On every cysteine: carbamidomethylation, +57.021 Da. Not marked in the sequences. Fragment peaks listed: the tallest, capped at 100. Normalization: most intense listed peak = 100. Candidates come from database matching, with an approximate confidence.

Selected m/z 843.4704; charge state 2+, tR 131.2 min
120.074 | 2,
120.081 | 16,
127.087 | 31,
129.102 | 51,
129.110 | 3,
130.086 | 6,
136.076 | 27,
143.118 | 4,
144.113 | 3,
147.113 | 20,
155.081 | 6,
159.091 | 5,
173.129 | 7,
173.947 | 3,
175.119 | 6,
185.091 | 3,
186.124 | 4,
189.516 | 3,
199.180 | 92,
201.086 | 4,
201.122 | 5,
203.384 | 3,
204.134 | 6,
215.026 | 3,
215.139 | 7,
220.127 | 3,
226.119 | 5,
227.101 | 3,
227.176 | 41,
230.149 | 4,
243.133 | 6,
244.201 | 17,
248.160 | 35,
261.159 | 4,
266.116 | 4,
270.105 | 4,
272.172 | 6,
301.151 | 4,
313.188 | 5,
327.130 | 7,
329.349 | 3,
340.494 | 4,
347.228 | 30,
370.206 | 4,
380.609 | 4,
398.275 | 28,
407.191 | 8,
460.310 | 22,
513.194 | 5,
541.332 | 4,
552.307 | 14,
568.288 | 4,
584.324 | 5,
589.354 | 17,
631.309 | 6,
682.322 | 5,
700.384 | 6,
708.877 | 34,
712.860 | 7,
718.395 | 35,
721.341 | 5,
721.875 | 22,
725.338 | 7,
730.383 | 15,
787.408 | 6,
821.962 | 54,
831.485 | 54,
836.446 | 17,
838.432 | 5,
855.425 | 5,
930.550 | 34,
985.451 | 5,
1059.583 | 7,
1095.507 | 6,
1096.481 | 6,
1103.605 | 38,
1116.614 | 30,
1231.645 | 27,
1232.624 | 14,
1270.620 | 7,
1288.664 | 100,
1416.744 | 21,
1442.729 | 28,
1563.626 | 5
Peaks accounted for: a1 = 129.102 | y1-NH3 = 130.086 | y1 = 147.113 | internal VT-CO = 173.129 | internal KG = 186.124 | internal VT = 201.122 | internal LE-CO = 215.139 | y2-H2O = 230.149 | internal LE = 243.133 | y2 = 248.160 | internal KGD = 301.151 | y3 = 347.228 | b3 = 398.275 | y4 = 460.310 | b5-H2O = 552.307 | y5 = 589.354 | y6-H2O = 700.384 | y13 2+ = 708.877 | y6 = 718.395 | y7 = 831.485 | b8-NH3 = 838.432 | y8 = 930.550 | y9 = 1059.583 | y10 = 1116.614 | y11 = 1231.645 | y12 = 1288.664 | y13 = 1416.744
Putative peptide: (carb)-LIKGDGEVLEEIVTK (80%); alternatively LIK(carb)GDGEVLEEIVTK (15%)
Protein match: ADP-ribosylation factor-like protein 6-interacting protein 4 (ARL6IP4, Q66PJ3) | Species: Homo sapiens

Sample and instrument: The sample was sourced from Homo sapiens. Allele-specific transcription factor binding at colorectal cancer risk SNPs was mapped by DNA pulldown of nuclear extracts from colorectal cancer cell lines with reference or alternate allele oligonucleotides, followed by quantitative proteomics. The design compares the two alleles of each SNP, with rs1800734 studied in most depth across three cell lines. Recorded for this sample: strain: LoVo. Peptides were generated by digestion with trypsin. MS2 fragmentation method: HCD.